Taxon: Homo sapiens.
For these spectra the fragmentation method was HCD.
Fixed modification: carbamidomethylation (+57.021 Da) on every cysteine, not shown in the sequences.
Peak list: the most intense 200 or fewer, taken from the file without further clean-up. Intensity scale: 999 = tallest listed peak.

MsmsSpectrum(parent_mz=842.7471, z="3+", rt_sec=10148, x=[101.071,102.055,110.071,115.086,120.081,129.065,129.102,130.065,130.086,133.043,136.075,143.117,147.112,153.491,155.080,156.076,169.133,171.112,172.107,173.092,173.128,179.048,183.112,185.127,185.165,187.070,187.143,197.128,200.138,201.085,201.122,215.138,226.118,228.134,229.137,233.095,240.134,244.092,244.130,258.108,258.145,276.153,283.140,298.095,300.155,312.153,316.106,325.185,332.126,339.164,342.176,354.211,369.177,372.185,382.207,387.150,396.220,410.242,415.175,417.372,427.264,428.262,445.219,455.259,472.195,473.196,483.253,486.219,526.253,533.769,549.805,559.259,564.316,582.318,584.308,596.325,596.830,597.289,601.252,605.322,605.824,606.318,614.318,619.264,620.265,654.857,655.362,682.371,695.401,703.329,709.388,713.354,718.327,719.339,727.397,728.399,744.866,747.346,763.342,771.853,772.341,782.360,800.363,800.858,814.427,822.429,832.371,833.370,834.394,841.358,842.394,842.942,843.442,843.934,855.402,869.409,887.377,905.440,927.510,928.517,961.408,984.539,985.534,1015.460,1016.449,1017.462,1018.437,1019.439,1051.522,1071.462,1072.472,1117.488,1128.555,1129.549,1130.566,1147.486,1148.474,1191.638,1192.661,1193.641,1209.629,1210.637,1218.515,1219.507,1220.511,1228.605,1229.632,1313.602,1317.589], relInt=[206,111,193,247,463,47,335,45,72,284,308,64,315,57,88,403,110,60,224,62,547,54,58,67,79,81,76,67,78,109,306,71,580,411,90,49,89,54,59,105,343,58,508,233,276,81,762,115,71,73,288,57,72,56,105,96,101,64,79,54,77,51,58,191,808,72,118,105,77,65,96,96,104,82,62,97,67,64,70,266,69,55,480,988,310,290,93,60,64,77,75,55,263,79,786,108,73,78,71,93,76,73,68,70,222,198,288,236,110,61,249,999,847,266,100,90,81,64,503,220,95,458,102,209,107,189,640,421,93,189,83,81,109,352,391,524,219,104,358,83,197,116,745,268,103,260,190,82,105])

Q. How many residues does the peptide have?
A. The peptide has 23 residues.

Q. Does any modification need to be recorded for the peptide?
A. No modifications to list.

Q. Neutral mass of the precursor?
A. 2525.219 Da = 3 × (m/z − 1.00728).

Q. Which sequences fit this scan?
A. {"KEEQVISLGPQVAEGENVFGVCH": "99%"}

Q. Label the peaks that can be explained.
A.
156.076	y1
316.106	y2
415.175	y3
472.195	y4
619.264	y5
718.327	y6
832.371	y7
961.408	y8
1018.437	y9
1147.486	y10
1218.515	y11
1317.589	y12
771.853	y14++
800.363	y15++
258.145	b2
614.318	b5
727.397	b6
814.427	b7
927.510	b8
984.539	b9
1209.629	b11
605.322	b11++
654.857	b12++
298.095	y2-H2O
601.252	y11-NH3++
763.342	y14-NH3++
240.134	b2-H2O
369.177	b3-H2O
597.289	b5-NH3
709.388	b6-H2O
455.259	b8-H2O++
1191.638	b11-H2O
596.325	b11-H2O++
143.117	internal LG-CO
155.080	internal GP
171.112	internal LG
173.092	internal AE-CO
173.128	internal IS-CO
183.112	internal IS-H2O
187.070	internal EG
200.138	internal QV-CO
201.085	internal AE
201.122	internal IS
226.118	internal PQ
228.134	internal QV
244.092	internal EN
258.108	internal EQ
283.140	internal GPQ
300.155	internal VAE
325.185	internal PQV
382.207	internal GPQV
387.150	internal EEQ
396.220	internal LGPQ
486.219	internal EEQV
101.071	imm Q
102.055	imm E
110.071	imm H
120.081	imm F
133.043	imm C(cam)
229.137	internal QV 13C
473.196	y4 13C
596.830	b11-H2O++ 13C
605.824	b11++ 13C
620.265	y5 13C
655.362	b12++ 13C
728.399	b6 13C
800.858	y15++ 13C
833.370	y7 13C
928.517	b8 13C
985.534	b9 13C
1019.439	y9 13C
1210.637	b11 13C

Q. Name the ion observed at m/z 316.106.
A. Peak m/z 316.106 -> y2: the last 2 residues (CH), charge 1+.

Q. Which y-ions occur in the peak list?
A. y1, y2, y3, y4, y5, y6, y7, y8, y9, y10, y11, y12, y14 and y15.